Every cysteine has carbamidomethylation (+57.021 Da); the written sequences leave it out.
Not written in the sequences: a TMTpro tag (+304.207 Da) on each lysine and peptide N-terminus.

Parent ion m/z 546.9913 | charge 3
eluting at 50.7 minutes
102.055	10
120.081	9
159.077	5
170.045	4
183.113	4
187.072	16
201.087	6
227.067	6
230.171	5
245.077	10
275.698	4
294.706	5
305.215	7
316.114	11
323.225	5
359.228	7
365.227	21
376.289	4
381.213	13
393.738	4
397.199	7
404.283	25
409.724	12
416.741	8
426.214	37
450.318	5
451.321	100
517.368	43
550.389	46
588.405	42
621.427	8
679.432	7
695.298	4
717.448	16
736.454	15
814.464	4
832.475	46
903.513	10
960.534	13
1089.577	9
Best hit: VLAEDAGEVK - confident, 99%
Modified residues: only the fixed ones
Chemical formula: C60[13C]14H125N13[15N]4O23
Calculated monoisotopic mass: 1637.9485 Da
Matched intensity: 74%
Backbone bonds with an ion: 9 of 9
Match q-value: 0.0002
Source protein: Obscurin (Obscn, A2AAJ9)
Protein's organism: Mus musculus
Neutral mass: 1637.952 Da
Residues whose order the peaks leave open: none
Peak assignments:
mz,ion
451.321,y1
832.475,b5
550.389,y2
517.368,b2
588.405,b3
404.283,b1
187.072,int(DA)
717.448,b4
736.454,y4
960.534,b7
316.114,int(AED)
903.513,b6
245.077,int(ED)
102.055,E immonium
1089.577,b8
305.215,cleaved tag
679.432,y3
227.067,int(ED-H2O)
201.087,int(AE)
159.077,int(DA-CO)
376.289,a1
275.698,y2 2+
814.464,b5-H2O

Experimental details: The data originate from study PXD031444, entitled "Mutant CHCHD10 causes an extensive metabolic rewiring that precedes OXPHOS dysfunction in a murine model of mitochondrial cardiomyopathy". The biological source of the sample is Mus musculus. Recorded for this sample: material: heart. Digestion enzyme: trypsin. Mass spectrometer Orbitrap Fusion Lumos, fragmentation HCD.